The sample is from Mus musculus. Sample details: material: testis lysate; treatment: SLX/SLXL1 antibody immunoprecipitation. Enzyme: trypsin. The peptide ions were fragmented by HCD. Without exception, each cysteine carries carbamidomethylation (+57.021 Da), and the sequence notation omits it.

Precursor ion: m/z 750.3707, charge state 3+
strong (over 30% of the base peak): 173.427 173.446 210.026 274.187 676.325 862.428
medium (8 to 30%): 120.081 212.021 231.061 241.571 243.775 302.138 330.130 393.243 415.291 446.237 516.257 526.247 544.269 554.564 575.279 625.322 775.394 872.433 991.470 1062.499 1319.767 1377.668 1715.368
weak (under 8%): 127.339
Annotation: 274.187: y2 +VR | 446.237: y4 +GD | 575.279: y5 +E | 676.325: y6 +T | 775.394: y7 +V | 862.428: y8 +S | 991.470: y9 +E | 1062.499: y10 +A | 1377.668: y13 +PAF | 526.247: b5-NH3 | 625.322: b6-NH3 | 120.081: F immonium
Sequence: NDVITVQTPAFAESVTEGDVR picked at isotope +1 [90%]
Mods: none
Residues whose order the peaks leave open: N1-T8, P9-F11, G18-D19, V20-R21